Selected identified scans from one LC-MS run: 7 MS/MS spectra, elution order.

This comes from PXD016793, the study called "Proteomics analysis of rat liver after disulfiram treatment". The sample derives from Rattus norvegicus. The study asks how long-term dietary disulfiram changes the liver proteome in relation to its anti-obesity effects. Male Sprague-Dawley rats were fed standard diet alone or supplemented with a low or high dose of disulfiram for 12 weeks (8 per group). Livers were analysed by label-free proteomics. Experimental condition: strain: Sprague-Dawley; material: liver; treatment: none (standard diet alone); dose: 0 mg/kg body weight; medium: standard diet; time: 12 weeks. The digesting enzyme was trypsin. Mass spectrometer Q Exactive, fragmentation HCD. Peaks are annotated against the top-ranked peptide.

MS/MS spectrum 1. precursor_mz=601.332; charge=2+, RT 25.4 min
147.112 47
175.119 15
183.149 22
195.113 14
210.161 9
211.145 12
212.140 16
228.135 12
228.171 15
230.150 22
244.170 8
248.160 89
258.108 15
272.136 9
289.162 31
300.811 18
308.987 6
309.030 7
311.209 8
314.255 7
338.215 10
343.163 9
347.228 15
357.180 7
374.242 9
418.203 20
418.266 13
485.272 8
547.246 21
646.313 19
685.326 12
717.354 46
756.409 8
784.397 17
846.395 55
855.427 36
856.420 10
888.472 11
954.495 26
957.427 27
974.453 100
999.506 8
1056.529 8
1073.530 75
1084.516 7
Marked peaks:
| m/z | ion |
|---|---|
| 248.160 | y2+ |
| 147.112 | y1+ |
| 855.427 | b8+ |
| 954.495 | b9+ |
| 230.150 | y2-H2O+ |
| 784.397 | b7+ |
| 347.228 | y3+ |
| 418.266 | y4+ |
| 685.326 | b6+ |
| 888.472 | y8+ |
| 343.163 | b6++ |
| 1056.529 | y10-NH3+ |
| 999.506 | y9-NH3+ |
Top candidate: KGQQENVAVTK
Probability: 0.99
Protein match: Solute carrier organic anion transporter family member 1A1 (Slco1a1, P46720)
Organism: Rattus norvegicus
Looks chimeric with: KVQEAVEENR, charge 2, m/z 601.31; its peaks: y1+ 175.119, b2+ 228.171, y2+ 289.162, y3+ 418.203, b4+ 485.272, y4+ 547.246, y5+ 646.313, y6+ 717.354, y7+ 846.395, y8+ 974.453

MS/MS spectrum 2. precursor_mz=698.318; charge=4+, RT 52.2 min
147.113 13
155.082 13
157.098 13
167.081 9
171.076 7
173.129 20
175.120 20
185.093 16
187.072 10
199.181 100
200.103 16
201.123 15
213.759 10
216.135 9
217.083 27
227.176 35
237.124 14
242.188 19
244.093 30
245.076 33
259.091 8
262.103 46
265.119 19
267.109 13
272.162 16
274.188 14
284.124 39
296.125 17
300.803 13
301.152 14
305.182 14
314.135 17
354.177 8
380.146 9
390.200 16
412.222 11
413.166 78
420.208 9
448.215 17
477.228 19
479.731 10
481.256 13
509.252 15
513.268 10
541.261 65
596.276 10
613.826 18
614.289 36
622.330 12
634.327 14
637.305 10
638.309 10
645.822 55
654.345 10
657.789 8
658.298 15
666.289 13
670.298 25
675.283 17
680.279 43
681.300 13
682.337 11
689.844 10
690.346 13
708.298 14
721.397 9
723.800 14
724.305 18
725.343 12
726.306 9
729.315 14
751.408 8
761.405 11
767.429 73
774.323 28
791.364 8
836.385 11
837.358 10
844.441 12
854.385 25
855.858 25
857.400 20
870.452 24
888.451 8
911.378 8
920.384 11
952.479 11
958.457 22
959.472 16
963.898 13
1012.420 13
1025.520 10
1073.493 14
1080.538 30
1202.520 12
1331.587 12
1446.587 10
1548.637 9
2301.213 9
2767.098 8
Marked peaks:
| m/z | ion |
|---|---|
| 199.181 | a2+ |
| 413.166 | PGEE internal |
| 767.429 | b7+ |
| 262.103 | y2+ |
| 284.124 | PGE internal |
| 614.289 | y5+ |
| 227.176 | b2+ |
| 245.076 | y2-NH3+ |
| 1080.538 | b10+ |
| 244.093 | y2-H2O+ |
| 774.323 | y13++ |
| 855.858 | y14++ |
| 958.457 | y8+ |
| 857.400 | y7+ |
| 477.228 | y4+ |
| 724.305 | y12++ iso1 |
| 675.283 | y17+++ |
| 296.125 | EPS-H2O internal |
| 314.135 | EPS internal |
| 390.200 | y3+ |
| 729.315 | y6+ |
| 723.800 | y12++ |
| 1073.493 | y9+ |
| 963.898 | y16++ |
| 1012.420 | y17++ |
| 666.289 | y11++ |
| 1202.520 | y10+ |
| 1331.587 | y11+ |
| 412.222 | KPGE internal |
| 920.384 | y15++ |
| 596.276 | y5-H2O+ |
| 479.731 | y8++ |
| 1446.587 | y12+ |
| 420.208 | y7-H2O++ |
| 380.146 | SEY internal |
| 911.378 | y15-H2O++ |
Top candidate: LLKPGEEPSEYTDEEDTKDHSKQD
Probability: 0.99
Protein match: Membrane-associated progesterone receptor component 2 (Pgrmc2, Q5XIU9)
Organism: Rattus norvegicus

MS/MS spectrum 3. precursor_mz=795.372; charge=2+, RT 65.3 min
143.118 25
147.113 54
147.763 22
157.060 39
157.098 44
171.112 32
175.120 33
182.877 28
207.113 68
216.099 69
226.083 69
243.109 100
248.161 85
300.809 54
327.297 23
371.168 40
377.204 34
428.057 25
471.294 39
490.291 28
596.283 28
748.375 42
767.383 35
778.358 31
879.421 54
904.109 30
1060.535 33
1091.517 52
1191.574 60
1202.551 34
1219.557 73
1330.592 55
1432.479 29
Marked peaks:
| m/z | ion |
|---|---|
| 243.109 | b2+ |
| 248.161 | y2+ |
| 226.083 | b2-NH3+ |
| 1330.592 | y11-NH3+ |
| 147.113 | y1+ |
| 1091.517 | y9+ |
| 748.375 | y6+ |
| 371.168 | b3+ |
| 377.204 | y3+ |
| 1202.551 | y10-NH3+ |
| 490.291 | y4+ |
Top candidate: NQQQDDIEELETK
Probability: 0.99

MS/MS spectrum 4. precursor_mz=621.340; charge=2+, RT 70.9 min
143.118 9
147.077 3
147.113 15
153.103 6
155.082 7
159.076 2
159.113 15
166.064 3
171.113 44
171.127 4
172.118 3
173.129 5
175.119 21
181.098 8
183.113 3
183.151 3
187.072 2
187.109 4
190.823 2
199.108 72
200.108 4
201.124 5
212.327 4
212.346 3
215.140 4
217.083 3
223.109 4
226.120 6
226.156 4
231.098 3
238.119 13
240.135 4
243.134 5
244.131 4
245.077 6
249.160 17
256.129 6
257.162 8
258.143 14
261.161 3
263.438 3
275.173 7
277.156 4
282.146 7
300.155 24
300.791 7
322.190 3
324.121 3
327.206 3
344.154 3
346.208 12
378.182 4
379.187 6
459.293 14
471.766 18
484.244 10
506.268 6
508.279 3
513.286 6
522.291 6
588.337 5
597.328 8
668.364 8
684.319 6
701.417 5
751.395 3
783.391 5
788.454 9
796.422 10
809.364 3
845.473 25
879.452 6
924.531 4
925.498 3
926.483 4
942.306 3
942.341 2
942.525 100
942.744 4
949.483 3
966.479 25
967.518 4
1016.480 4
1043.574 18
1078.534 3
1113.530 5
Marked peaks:
| m/z | ion |
|---|---|
| 942.525 | y9+ |
| 199.108 | b2+ |
| 171.113 | a2+ |
| 845.473 | y8+ |
| 300.155 | b3+ |
| 1043.574 | y10+ |
| 471.766 | y9++ |
| 147.113 | y1+ |
| 459.293 | y4+ |
| 258.143 | y2-NH3+ |
| 238.119 | TPG-H2O internal |
| 346.208 | y3+ |
| 484.244 | PGSLE internal |
| 788.454 | y7+ |
| 597.328 | PGSLEL internal |
| 181.098 | b2-H2O+ |
| 257.162 | y2-H2O+ |
| 282.146 | b3-H2O+ |
| 275.173 | y2+ |
| 155.082 | PG internal |
| 522.291 | y10++ |
| 513.286 | y10-H2O++ |
| 256.129 | TPG internal |
| 173.129 | SL-CO internal |
| 783.391 | b8+ |
| 201.124 | SL internal |
| 701.417 | y6+ |
| 243.134 | LE internal |
| 588.337 | y5+ |
| 215.140 | LE-CO internal |
| 967.518 | b10+ |
| 183.113 | SL-H2O internal |
| 1078.534 | b11-NH3+ |
| 925.498 | y9-NH3+ |
| 172.118 | a2+ iso1 |
Top candidate: TPTPGSLELAQK
Probability: 0.99
Protein match: Arylacetamide deacetylase (Aadac, Q9QZH8)
Organism: Rattus norvegicus

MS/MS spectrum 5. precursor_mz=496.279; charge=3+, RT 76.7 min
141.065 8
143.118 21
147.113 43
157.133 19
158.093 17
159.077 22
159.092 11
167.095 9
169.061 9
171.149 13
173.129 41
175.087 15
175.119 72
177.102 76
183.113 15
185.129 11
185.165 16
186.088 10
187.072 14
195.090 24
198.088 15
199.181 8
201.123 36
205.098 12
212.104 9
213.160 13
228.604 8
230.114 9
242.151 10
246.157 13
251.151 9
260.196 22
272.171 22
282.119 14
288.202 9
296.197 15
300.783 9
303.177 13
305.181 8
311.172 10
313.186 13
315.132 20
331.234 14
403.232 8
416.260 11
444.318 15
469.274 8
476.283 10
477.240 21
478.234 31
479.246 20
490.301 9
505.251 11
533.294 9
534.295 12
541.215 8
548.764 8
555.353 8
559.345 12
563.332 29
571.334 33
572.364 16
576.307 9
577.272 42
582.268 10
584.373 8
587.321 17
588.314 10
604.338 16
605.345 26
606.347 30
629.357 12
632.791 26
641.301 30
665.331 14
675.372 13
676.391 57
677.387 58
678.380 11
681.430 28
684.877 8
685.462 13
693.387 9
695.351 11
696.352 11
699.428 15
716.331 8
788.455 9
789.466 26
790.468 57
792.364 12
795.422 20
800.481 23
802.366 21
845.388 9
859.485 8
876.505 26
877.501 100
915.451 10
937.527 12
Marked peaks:
| m/z | ion |
|---|---|
| 147.113 | y1+ |
| 563.332 | y10-NH3++ |
| 260.196 | y2+ |
| 802.366 | b7+ |
| 444.318 | y4+ |
| 331.234 | y3+ |
| 685.462 | y6+ |
| 629.357 | y11++ |
| 915.451 | b8+ |
| 693.387 | y12++ |
| 230.114 | b2+ |
| 212.104 | b2-H2O+ |
| 555.353 | y5-NH3+ |
| 684.877 | y12-NH3++ |
Top candidate: TQDRETALQLAIK
Probability: 0.90

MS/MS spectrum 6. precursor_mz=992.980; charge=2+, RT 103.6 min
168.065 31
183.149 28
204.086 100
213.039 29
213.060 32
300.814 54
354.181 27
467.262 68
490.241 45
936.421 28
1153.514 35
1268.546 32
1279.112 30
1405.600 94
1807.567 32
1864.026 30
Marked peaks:
| m/z | ion |
|---|---|
| 1405.600 | y11+ |
| 467.262 | b4+ |
| 490.241 | y3+ |
| 1153.514 | y9+ |
| 1268.546 | y10+ |
| 183.149 | a2+ |
| 936.421 | y15++ |
Top candidate: LPQQIHDYLNASDWER
Probability: 0.90

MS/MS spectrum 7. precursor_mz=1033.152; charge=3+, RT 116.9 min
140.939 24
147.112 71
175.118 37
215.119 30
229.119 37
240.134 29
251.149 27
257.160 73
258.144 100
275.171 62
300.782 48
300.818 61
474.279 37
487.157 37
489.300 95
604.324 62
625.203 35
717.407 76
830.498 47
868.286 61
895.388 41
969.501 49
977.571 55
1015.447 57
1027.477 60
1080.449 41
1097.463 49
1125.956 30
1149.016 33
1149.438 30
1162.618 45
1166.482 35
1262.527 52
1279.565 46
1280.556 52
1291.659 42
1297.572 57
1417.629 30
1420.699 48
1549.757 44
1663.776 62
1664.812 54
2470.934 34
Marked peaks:
| m/z | ion |
|---|---|
| 258.144 | y2-NH3+ |
| 489.300 | y4+ |
| 717.407 | y6+ |
| 257.160 | y2-H2O+ |
| 147.112 | y1+ |
| 1663.776 | y14+ |
| 275.171 | y2+ |
| 604.324 | y5+ |
| 868.286 | b8-NH3+ |
| 1027.477 | precursor-NH3+++ |
| 1297.572 | b12+ |
| 977.571 | y8+ |
| 1280.556 | b12-NH3+ |
| 1097.463 | b10+ |
| 1420.699 | y12+ |
| 830.498 | y7+ |
| 1279.565 | b12-H2O+ |
| 1162.618 | y10+ |
| 1549.757 | y13+ |
| 1291.659 | y11+ |
| 895.388 | b16-NH3++ |
| 1080.449 | b10-NH3+ |
| 487.157 | b4-H2O+ |
| 229.119 | DL internal |
| 625.203 | b5-NH3+ |
| 1166.482 | b11-H2O+ |
| 1417.629 | b13-NH3+ |
| 1125.956 | b20-NH3++ |
| 251.149 | IH internal |
Top candidate: QC[+57.0215]TDHGADLVSIHNEEENAFILDTLQK
Probability: 0.90
Protein match: CD302 antigen (Cd302, Q5FVR3)
Organism: Rattus norvegicus